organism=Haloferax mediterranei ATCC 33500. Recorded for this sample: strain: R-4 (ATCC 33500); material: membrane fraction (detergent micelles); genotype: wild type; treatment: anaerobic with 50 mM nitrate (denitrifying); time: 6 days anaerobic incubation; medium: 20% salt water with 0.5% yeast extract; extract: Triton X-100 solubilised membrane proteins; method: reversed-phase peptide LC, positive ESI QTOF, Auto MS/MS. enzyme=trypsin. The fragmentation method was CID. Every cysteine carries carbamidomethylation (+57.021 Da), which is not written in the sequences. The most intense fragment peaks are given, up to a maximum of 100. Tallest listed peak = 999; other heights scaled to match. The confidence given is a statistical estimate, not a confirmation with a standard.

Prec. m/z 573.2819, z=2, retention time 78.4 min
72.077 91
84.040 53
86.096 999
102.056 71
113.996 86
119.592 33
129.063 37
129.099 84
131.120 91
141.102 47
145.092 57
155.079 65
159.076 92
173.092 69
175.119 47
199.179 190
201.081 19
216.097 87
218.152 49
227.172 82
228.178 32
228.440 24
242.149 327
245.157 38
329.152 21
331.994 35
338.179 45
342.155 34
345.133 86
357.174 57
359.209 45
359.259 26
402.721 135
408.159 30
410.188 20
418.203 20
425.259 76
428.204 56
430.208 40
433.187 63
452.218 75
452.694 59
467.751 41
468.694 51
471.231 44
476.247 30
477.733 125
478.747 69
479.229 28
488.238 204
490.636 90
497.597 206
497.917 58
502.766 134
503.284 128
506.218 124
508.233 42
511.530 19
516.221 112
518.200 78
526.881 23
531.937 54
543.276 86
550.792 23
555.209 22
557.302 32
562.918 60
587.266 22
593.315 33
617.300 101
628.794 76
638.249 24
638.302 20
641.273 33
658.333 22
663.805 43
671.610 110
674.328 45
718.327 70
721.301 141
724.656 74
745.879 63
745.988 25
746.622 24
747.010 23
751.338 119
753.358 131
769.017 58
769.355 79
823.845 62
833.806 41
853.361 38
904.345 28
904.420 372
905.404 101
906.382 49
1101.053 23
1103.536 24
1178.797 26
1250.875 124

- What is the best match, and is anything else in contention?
  LQWTEEPSR [0.99]

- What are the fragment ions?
  175.119: y1 +R, 359.209: y3 +PS, 488.238: y4 +E, 617.300: y5 +E, 718.327: y6 +T, 904.420: y7 +W, 242.149: b2 +LQ, 658.333: b5 +WTE, 508.233: y8-NH3++, 769.355: b6-H2O, 86.096: Imm-L/I, 102.056: Imm-E